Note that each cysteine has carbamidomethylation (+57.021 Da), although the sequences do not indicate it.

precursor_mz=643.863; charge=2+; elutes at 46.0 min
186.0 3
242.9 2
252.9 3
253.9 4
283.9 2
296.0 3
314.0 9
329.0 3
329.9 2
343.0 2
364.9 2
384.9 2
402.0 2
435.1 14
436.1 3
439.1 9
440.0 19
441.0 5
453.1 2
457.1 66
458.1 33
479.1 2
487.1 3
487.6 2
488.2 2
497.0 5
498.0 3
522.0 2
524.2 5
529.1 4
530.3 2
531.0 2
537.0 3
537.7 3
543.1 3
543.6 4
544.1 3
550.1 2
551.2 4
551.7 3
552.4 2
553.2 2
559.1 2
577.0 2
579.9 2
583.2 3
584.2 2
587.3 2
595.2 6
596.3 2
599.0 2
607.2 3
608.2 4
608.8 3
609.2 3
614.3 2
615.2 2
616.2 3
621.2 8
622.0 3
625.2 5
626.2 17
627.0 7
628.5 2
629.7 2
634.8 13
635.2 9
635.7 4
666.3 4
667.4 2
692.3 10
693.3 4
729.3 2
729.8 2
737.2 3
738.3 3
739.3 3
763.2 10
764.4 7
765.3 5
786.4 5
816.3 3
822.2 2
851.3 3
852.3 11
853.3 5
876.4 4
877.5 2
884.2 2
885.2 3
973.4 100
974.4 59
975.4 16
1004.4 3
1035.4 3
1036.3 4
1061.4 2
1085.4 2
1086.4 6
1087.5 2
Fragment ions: 186.0 is b3; 296.0 is b4-18; 314.0 is b4; 435.1 is y3; 436.1 is y3 isotope; 439.1 is y8(2+); 524.2 is b6; 550.1 is y4; 595.2 is b7; 596.3 is b7 isotope; 621.2 is y5; 622.0 is y5 isotope; 634.8 is precursor-18(2+); 666.3 is b8; 667.4 is b8 isotope; 692.3 is y6; 693.3 is y6 isotope; 737.2 is b9; 763.2 is y7; 852.3 is b10; 853.3 is b10 isotope; 876.4 is y8; 877.5 is y8 isotope; 973.4 is y9; 974.4 is y9 isotope
Proposed sequence: AGGKPLAAADFLR
Chance of being right: 99%
Modifications: none
Elemental formula: C58H95N17O16
Calculated monoisotopic mass: 1285.7143 Da
Cleavages seen: 8 of 12
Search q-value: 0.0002
Precursor neutral mass: 1285.711 Da
Order not shown by the fragments: A1-G3, F11-R13

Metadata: This sample is of Rhizobium cf. leguminosarum origin. Conditions of this sample: material: whole cell lysate; treatment: sulfoquinovose. Protease for the digest: trypsin. The fragmentation method was CID, and the measurements were made on LTQ Orbitrap Elite. Fragments were measured at unit resolution, so match them within 0.5 m/z.